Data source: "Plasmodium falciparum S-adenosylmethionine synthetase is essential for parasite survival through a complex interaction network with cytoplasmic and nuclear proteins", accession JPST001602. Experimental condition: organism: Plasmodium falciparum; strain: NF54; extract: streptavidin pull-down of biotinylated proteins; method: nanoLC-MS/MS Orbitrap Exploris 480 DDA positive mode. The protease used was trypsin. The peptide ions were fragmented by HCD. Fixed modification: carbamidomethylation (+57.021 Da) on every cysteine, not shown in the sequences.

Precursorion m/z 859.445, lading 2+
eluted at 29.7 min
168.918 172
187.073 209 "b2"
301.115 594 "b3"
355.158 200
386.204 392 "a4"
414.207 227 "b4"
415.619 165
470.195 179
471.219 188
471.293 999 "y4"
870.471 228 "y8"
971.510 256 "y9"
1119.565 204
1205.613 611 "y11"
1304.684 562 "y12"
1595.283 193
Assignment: GENIVSFTAEQAPINK (good, 90%)
Modified residues: none
Formula: C75H120N20O26
Theoretical neutral mass: 1716.8683 Da
Matched intensity: 76%
Backbone bonds with an ion: 7 of 15
Measured neutral mass: 1716.875 Da